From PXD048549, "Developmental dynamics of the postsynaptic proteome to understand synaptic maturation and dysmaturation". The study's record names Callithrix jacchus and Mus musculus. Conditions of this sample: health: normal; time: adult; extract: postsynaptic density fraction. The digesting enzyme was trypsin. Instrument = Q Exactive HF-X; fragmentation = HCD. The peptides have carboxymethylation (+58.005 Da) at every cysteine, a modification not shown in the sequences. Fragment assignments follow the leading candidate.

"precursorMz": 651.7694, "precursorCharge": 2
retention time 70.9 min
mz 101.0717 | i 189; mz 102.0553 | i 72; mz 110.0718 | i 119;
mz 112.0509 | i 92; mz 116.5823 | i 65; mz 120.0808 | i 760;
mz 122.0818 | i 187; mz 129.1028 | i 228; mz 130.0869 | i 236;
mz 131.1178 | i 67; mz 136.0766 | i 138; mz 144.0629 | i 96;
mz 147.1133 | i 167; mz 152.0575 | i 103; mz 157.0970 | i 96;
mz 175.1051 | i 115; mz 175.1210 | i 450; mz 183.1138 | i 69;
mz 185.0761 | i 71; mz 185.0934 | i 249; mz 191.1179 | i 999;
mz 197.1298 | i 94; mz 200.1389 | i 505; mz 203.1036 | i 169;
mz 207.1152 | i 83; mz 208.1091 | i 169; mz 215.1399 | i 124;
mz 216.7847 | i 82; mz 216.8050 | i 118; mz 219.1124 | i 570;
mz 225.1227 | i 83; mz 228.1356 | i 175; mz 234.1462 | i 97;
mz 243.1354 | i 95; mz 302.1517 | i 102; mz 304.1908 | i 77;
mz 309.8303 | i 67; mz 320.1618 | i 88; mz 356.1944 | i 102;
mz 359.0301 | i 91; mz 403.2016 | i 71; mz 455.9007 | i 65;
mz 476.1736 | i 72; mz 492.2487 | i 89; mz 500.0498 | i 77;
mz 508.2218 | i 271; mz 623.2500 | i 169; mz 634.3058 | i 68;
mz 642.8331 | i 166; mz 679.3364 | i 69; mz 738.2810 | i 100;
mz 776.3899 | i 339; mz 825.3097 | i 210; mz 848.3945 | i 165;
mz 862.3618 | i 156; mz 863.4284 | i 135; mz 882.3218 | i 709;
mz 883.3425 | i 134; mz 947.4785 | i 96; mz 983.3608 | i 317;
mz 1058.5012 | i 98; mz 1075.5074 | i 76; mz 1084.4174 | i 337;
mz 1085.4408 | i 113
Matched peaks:
| m/z | ion |
|---|---|
| 191.1179 | a2 |
| 120.0808 | immonium F |
| 882.3218 | y8 |
| 219.1124 | b2 |
| 175.1210 | y1 |
| 1084.4174 | y10 |
| 983.3608 | y9 |
| 508.2218 | y4 |
| 185.0934 | internal TT-H2O |
| 825.3097 | y7 |
| 203.1036 | internal TT |
| 623.2500 | y5 |
| 302.1517 | b3-H2O |
| 738.2810 | y6 |
| 320.1618 | b3 |
| 403.2016 | b4-H2O |
Likeliest peptide: AFTTGSDDATCR
P(correct): 99%
Competing matches: none close
Formula: C51H79N15O23S
Monoisotopic mass: 1301.5194 Da
Precursor mass error: +3.7 ppm
Matched intensity: 48%
Bonds covered: 8 of 11
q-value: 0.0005
Peptide ends: one end was not made by the enzyme
Order taken from the database: A1-F2, A9-C11